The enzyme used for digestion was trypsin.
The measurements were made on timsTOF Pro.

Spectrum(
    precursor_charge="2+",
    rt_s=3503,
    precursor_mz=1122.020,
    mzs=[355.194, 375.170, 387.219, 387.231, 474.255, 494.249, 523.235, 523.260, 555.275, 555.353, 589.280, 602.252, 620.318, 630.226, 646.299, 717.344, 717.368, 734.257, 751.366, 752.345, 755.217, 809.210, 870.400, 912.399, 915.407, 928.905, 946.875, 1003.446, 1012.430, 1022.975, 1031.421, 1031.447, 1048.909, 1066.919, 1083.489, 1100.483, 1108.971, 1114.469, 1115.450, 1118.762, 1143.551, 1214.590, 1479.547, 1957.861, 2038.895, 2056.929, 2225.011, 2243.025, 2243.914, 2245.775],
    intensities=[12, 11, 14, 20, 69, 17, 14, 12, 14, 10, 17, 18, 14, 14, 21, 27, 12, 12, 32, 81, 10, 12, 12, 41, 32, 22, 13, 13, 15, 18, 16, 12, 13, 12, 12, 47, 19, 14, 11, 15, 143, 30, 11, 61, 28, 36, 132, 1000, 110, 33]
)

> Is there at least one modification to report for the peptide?
Modifications to report: none.

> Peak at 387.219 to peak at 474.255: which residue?
Spacing 87.036 -> serine (S), residue mass 87.032.

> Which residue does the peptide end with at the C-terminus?
Lysine, i.e. K.

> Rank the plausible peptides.
1. SVVTSYDYNAPLSEAGDPTEK [0.99]

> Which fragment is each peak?
mz,ion
589.280,y5
646.299,y6
717.344,y7
1143.551,y11
1214.590,y12
928.905,y17^2
1957.861,y18
2056.929,y19
387.219,b4
474.255,b5
752.345,b7
915.407,b8
1100.483,b10
2038.895,y19-H2O
1012.430,b9-NH3
2243.025,p
555.275,internal PLSEAG

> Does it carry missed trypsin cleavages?
Zero.

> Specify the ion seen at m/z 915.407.
m/z 915.407 is labelled b8, which refers to the first 8 residues (SVVTSYDY), charge 1+.

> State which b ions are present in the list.
b4, b5, b7, b8 and b10.